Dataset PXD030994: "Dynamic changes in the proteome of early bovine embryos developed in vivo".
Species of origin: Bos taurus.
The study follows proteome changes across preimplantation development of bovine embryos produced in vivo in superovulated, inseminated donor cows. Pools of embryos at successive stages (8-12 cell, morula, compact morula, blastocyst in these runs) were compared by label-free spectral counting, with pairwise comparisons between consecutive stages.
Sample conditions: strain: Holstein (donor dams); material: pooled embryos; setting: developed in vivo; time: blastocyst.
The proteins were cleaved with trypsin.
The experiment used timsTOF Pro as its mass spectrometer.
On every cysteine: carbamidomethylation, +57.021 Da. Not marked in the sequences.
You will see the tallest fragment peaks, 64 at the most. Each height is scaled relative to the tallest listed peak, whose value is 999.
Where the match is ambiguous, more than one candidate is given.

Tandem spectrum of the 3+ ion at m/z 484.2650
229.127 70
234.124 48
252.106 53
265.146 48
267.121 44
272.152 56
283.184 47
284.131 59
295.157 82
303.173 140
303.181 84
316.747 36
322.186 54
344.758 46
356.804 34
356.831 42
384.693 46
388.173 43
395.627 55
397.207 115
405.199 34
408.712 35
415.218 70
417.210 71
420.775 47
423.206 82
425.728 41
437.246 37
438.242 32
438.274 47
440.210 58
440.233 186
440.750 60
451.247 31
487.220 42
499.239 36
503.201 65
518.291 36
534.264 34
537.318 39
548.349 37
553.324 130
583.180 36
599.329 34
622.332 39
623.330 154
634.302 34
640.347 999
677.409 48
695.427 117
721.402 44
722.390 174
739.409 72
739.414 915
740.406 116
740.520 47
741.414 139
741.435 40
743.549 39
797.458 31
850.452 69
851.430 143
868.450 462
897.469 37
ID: AGGAAAAVAAAPRSPGR (60%) or anything else (40%)
Fragment ions:
ion	m/z
b13(2+)	518.291
y12-H2O(2+)	553.324
b9-H2O	622.332
b9	640.347
y7	740.406